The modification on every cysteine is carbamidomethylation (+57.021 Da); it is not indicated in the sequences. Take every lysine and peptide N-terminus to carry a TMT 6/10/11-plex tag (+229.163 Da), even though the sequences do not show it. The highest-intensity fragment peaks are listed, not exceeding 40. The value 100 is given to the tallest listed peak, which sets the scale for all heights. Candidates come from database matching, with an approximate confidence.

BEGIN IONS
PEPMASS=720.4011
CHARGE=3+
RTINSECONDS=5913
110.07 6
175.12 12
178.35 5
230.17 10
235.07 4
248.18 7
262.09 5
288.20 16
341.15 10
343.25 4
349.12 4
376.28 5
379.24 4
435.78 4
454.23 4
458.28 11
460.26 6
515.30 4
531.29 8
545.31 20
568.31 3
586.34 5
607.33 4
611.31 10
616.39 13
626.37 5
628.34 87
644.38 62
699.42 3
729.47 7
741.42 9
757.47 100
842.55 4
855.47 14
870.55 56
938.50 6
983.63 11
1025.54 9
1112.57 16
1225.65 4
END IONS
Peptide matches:
- LDSVLLLSSM[Oxidation]NLPGGELR (confidence 99%)
Theoretical neutral mass: 2158.1870 Da
Precursor error: -2.6 ppm
Intensity explained: 90%
Neutral mass: 2158.181 Da
Matched peaks: 175.12 y1, 288.20 y2, 531.29 y5, 628.34 y6, 741.42 y7, 855.47 y8, 343.25 b1, 458.28 b2, 545.31 b3, 644.38 b4, 757.47 b5, 870.55 b6, 983.63 b7, 611.31 y6-NH3, 938.50 y9-CH4SO, 1025.54 y10-CH4SO, 1112.57 y11-CH4SO, 1225.65 y12-CH4SO, 626.37 b4-H2O, 616.39 a4, 729.47 a5, 842.55 a6, 235.07 int. SM[Oxidation], 262.09 int. M[Oxidation]N, 341.15 int. PGGE, 349.12 int. SM[Oxidation]N, 454.23 int. PGGEL, 230.17 cleaved tag

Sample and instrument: Species listed for the study: Homo sapiens and Mus musculus. The sample: material: patient-derived xenograft tumor; clinical group: ER-positive breast cancer; fraction: 04. The sample was digested using trypsin. The measurements used LTQ Orbitrap as the mass spectrometer and HCD for fragmentation.